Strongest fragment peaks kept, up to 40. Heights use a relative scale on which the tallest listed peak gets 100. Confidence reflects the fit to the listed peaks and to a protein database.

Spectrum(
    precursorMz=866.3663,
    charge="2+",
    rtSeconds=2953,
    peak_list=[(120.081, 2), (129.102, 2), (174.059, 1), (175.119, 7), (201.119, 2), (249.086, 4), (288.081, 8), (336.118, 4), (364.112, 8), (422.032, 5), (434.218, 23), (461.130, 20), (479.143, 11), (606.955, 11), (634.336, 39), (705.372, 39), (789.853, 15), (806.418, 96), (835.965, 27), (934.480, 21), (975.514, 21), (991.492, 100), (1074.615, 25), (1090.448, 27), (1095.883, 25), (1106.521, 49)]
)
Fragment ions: 175.12 y1 +R | 434.22 y3 +C(+57.02)V | 634.34 y5 +SL | 705.37 y6 +A | 806.42 y7 +T | 934.48 y8 +Q | 991.49 y9 +G | 1106.52 y10 +D | 249.09 b2 +(+27.99)-YG | 364.11 b3 +D | 479.14 b4 +D | 461.13 b4-H2O | 336.12 a3 | 288.08 internal-GDD | 120.08 Imm-F
Likeliest peptide: (+27.99)-YGDDFDGQTASLC(+57.02)VR
Conf.: likely
Precursor neutral mass: 1730.718 Da

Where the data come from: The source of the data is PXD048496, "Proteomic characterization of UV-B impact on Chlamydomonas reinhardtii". The sample under study is from Chlamydomonas reinhardtii. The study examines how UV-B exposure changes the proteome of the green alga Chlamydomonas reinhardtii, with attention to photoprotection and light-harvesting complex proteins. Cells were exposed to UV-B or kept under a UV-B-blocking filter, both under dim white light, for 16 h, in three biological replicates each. Sample details: material: cells, membrane-enriched pellet; treatment: UV-B; time: 16 h; medium: High Salt Medium. Protease used: trypsin. Mass spectrometer used: Q Exactive HF.